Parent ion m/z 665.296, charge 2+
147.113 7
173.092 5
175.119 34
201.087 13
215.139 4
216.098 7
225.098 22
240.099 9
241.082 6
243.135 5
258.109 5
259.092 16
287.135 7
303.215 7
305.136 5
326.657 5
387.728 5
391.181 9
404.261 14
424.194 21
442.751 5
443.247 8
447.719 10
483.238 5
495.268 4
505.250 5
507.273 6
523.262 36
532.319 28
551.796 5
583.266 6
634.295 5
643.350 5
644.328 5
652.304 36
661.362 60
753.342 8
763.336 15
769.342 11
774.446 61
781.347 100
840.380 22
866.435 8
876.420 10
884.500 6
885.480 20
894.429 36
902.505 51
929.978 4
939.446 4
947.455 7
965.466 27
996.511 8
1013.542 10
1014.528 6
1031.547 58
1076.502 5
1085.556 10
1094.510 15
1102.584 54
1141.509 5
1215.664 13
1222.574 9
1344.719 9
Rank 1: STDSVAWTC(+57.02)FR
Conf.: 0.85
Modifications: carbamidomethylation on C9; Bonds covered: 6 of 10; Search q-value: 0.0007; Source protein: Iron-sulfur cluster assembly factor IBA57, mitochondrial (Iba57, D4ADG2); Location: 42-52; Termini: one end was not made by the enzyme; Residues the ladder does not order: S1-T2, D3-S4, T8-F10
Interpreted peaks:
147.113 7 none
173.092 5 none
175.119 34 y1
201.087 13 none
215.139 4 none
216.098 7 none
225.098 22 none
240.099 9 none
241.082 6 none
243.135 5 none
258.109 5 none
259.092 16 none
287.135 7 none
303.215 7 none
305.136 5 none
326.657 5 none
387.728 5 none
391.181 9 none
404.261 14 none
424.194 21 none
442.751 5 none
443.247 8 none
447.719 10 none
483.238 5 none
495.268 4 none
505.250 5 none
507.273 6 none
523.262 36 none
532.319 28 none
551.796 5 none
583.266 6 y4
634.295 5 none
643.350 5 none
644.328 5 none
652.304 36 none
661.362 60 none
753.342 8 none
763.336 15 none
769.342 11 y5
774.446 61 none
781.347 100 none
840.380 22 y6
866.435 8 none
876.420 10 none
884.500 6 none
885.480 20 none
894.429 36 none
902.505 51 none
929.978 4 none
939.446 4 y7
947.455 7 none
965.466 27 none
996.511 8 none
1013.542 10 none
1014.528 6 none
1031.547 58 none
1076.502 5 none
1085.556 10 none
1094.510 15 none
1102.584 54 none
1141.509 5 y9
1215.664 13 none
1222.574 9 none
1344.719 9 none

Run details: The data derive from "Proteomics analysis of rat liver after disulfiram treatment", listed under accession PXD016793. The sample was sourced from Rattus norvegicus. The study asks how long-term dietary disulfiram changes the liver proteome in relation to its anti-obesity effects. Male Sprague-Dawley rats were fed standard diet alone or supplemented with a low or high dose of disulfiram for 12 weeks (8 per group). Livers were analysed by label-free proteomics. Recorded for this sample: strain: Sprague-Dawley; material: liver; treatment: none (standard diet alone); dose: 0 mg/kg body weight; medium: standard diet; time: 12 weeks. Protease used: trypsin. Spectra were acquired by HCD fragmentation; the instrument was Q Exactive.